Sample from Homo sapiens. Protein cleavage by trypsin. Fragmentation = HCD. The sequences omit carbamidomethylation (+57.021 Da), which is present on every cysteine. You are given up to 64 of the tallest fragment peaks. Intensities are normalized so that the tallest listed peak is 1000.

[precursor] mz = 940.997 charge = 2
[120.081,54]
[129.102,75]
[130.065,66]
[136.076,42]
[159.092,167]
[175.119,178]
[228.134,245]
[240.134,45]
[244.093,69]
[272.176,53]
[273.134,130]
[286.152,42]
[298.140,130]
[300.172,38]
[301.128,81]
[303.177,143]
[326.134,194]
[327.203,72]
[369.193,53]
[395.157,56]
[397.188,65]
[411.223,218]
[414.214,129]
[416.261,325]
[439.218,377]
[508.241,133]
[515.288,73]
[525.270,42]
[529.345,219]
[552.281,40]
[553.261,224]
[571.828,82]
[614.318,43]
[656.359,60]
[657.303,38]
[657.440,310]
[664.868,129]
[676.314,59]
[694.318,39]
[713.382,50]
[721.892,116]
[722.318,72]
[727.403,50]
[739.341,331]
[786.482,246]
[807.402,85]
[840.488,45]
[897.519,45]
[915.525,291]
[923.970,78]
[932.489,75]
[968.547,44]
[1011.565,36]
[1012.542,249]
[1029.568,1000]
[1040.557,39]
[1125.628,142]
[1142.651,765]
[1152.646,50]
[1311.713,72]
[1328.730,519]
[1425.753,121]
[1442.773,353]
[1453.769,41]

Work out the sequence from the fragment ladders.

The precursor at m/z 940.997 with charge 2+ has a neutral mass of 1879.979 Da.

y series, read from the C-terminus, starting from water plus a proton (19.018):
y1 175.119: +156.101 = R
y2 303.177: +128.058 = Q
y3 416.261: +113.084 = L/I
y4 529.345: +113.084 = L/I
y5 657.440: +128.095 = K
y6 786.482: +129.042 = E
y7 915.525: +129.043 = E
y8 1029.568: +114.043 = N
y9 1142.651: +113.083 = L/I
y10 1328.730: +186.079 = W
y11 1442.773: +114.043 = N
Difference between MH+ and the last y ion: 438.21 = an unresolved gap

For the b series, read from the N-terminus and start from a proton (1.007):
b ion 326.134: +325.127 = an unresolved gap
b ion 439.218: +113.084 = L/I
b ion 553.261: +114.043 = N
b ion 739.341: +186.080 = W

These steps get as far as <gap 325.127>LNWLNEEKLLQR, leaving the gaps open. L stands for leucine or isoleucine, which have the same mass.

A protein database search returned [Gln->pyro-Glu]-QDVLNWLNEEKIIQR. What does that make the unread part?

- [Gln->pyro-Glu]-QDV: calculated 325.127, observed 325.127
The peptide's calculated mass is 1879.979 Da.

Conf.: near certain
Annotated peaks: 175.119 = y1; 303.177 = y2; 416.261 = y3; 529.345 = y4; 657.440 = y5; 786.482 = y6; 915.525 = y7; 1029.568 = y8; 515.288 = y8(2+); 1142.651 = y9; 571.828 = y9(2+); 1328.730 = y10; 664.868 = y10(2+); 1442.773 = y11; 721.892 = y11(2+); 326.134 = b3; 439.218 = b4; 553.261 = b5; 739.341 = b6; 286.152 = y2-17; 897.519 = y7-18; 1011.565 = y8-18; 1012.542 = y8-17; 1125.628 = y9-17; 1311.713 = y10-17; 656.359 = y10-17(2+); 1425.753 = y11-17; 713.382 = y11-17(2+); 722.318 = b6-17; 298.140 = a3; 411.223 = a4; 525.270 = a5; 932.489 = p-17(2+); 228.134 = internal LN; 244.093 = internal NE; 272.176 = internal WL-28; 273.134 = internal NW-28; 300.172 = internal WL; 301.128 = internal NW; 327.203 = internal VLN; 414.214 = internal LNW; 159.092 = immonium W